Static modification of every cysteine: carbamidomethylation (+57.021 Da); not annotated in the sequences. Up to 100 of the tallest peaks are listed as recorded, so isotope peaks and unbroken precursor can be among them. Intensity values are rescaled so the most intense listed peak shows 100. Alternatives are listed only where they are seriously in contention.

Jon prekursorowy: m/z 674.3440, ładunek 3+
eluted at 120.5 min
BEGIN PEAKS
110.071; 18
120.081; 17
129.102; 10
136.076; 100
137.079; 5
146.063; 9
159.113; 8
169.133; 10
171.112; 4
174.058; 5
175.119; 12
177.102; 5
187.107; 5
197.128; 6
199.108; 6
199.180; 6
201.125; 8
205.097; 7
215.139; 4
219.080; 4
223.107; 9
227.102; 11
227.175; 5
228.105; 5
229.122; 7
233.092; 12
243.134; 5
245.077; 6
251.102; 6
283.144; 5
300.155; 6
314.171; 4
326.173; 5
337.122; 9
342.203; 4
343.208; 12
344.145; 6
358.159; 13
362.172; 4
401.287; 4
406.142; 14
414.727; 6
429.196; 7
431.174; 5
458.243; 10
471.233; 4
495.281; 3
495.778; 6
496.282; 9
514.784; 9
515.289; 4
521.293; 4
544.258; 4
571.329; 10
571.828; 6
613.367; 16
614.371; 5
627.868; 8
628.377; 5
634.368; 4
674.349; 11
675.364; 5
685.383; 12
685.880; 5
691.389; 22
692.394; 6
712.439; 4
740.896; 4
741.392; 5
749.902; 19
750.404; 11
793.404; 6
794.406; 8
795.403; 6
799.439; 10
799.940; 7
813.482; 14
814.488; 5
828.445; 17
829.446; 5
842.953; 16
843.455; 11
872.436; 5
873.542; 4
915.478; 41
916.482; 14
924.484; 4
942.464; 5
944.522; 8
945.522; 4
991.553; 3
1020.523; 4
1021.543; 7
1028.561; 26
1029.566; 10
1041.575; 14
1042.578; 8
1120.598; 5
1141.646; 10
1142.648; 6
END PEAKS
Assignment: (ac)-MYSVEDLLISHGYKPAR 99%
Formula: C91H141N23O27S
Share of listed intensity explained: 65%
Cleavages seen: 14 of 16
Source protein: Junctional cadherin 5-associated protein (Jcad, Q5DTX6)
Neutral mass: 2020.010 Da
Order taken from the database: Y13-K14, P15-A16
Peak assignments: [(175.119, "y1"), (343.208, "y3"), (634.368, "y5"), (691.389, "y6"), (828.445, "y7"), (414.727, "y7++"), (915.478, "y8"), (458.243, "y8++"), (1028.561, "y9"), (514.784, "y9++"), (1141.646, "y10"), (571.329, "y10++"), (627.868, "y11++"), (685.383, "y12++"), (749.902, "y13++"), (799.439, "y14++"), (842.953, "y15++"), (924.484, "y16++"), (174.058, "b1"), (337.122, "b2"), (740.896, "y13-H2O++"), (741.392, "y13-NH3++"), (406.142, "b3-H2O"), (146.063, "a1"), (159.113, "int(SV-CO)"), (187.107, "int(SV)"), (199.180, "int(LL-CO)"), (201.125, "int(IS)"), (223.107, "int(YS-CO)"), (227.175, "int(LL)"), (233.092, "int(YS-H2O)"), (245.077, "int(ED)"), (251.102, "int(YS)"), (342.203, "int(DLL)"), (344.145, "int(VED)"), (358.159, "int(EDL)"), (431.174, "int(SVED)"), (110.071, "immonium H"), (136.076, "immonium Y"), (137.079, "immonium Y isotope"), (515.289, "y9++ isotope"), (571.828, "y10++ isotope"), (685.880, "y12++ isotope"), (692.394, "y6 isotope"), (750.404, "y13++ isotope"), (799.940, "y14++ isotope"), (829.446, "y7 isotope"), (843.455, "y15++ isotope"), (916.482, "y8 isotope"), (1029.566, "y9 isotope"), (1142.648, "y10 isotope")]

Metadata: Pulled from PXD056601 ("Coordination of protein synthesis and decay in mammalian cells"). In terms of species, the sample is from Mus musculus. The sample was digested using trypsin. Recorded with HCD fragmentation (instrument: Orbitrap Exploris 480).